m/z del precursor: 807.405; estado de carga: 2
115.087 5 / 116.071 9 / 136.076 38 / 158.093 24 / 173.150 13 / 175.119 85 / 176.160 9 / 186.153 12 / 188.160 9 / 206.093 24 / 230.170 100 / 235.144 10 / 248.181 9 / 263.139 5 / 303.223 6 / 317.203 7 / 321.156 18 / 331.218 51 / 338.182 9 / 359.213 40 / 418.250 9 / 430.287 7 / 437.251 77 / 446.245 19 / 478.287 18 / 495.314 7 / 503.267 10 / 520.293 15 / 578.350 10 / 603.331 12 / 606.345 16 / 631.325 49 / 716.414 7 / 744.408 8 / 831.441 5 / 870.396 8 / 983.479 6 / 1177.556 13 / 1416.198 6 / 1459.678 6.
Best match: (tmt)-ESGQLSGSSDVYR
Confidence in the match: 99%
Other contenders: none
Mods: a TMT 6/10/11-plex tag on the N-terminus
Monoisotopic mass: 1612.7896 Da
Matched intensity: 76%
Precursor neutral mass: 1612.795 Da
Termini: one end was not made by the enzyme
Fragment matches: 136.076 is Y immonium; 158.093 is y1-NH3+; 175.119 is y1+; 230.170 is cleaved tag; 235.144 is VY-CO internal; 263.139 is VY internal; 321.156 is y2-NH3+; 331.218 is a1+; 338.182 is y2+; 359.213 is b1+; 418.250 is a2+; 437.251 is y3+; 446.245 is b2+; 503.267 is b3+; 603.331 is a4+; 631.325 is b4+; 716.414 is a5+; 744.408 is b5+; 831.441 is b6+; 870.396 is y8+; 983.479 is y9+; 1177.556 is b10+

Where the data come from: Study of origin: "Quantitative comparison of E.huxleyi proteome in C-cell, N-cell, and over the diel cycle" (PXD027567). The sample under study is from Emiliania huxleyi. Digested with trypsin. Data were collected with HCD fragmentation on Q Exactive HF.